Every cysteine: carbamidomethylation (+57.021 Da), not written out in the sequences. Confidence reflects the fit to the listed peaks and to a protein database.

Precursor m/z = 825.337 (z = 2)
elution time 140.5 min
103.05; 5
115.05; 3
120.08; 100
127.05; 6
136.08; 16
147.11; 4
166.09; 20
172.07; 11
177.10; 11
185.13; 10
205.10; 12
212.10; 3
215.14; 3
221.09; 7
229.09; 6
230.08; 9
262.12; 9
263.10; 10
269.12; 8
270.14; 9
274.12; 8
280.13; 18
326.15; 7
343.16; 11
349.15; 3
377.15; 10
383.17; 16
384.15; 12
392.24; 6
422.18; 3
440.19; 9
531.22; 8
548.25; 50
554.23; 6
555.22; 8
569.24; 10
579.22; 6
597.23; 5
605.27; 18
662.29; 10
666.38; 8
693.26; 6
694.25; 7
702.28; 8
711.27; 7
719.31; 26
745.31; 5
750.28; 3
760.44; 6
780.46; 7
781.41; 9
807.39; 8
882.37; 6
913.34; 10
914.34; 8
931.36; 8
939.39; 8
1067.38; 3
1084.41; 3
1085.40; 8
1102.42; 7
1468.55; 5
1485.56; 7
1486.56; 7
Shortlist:
#1 GFGDGYNGYGGGPGGGNF	99%
Calculated mass: 1648.6542 Da
Explained intensity: 74%
Taxon: Homo sapiens
Fragment assignments: [(115.05, "int GG"), (120.08, "Imm-F"), (136.08, "Imm-Y"), (166.09, "y1"), (172.07, "int NG"), (177.10, "a2"), (205.10, "b2"), (212.10, "int GGP"), (221.09, "int GY"), (229.09, "int GGN"), (230.08, "int GDG"), (262.12, "b3"), (263.10, "y2-NH3"), (269.12, "int GGGP"), (280.13, "y2"), (349.15, "a4"), (377.15, "b4"), (383.17, "int PGGGN"), (531.22, "y6-NH3"), (548.25, "y6"), (569.24, "a6"), (579.22, "b6-H2O"), (597.23, "b6"), (605.27, "y7"), (662.29, "y8"), (693.26, "b7-H2O"), (694.25, "b7-NH3"), (702.28, "y9-NH3"), (711.27, "b7"), (719.31, "y9"), (750.28, "b8-H2O"), (882.37, "y10"), (913.34, "b9-H2O"), (914.34, "b9-NH3"), (931.36, "b9"), (939.39, "y11"), (1084.41, "b12-H2O"), (1085.40, "b12-NH3"), (1102.42, "b12")]

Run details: Sample organism: Homo sapiens. Conditions of this sample: material: cells; strain: 143B.TK- and its rho0 derivative (mixed); method: SILAC labelling, Q Exactive; silac mix: rho0 cells versus parental 143B.TK- cells. Dissociation method: HCD.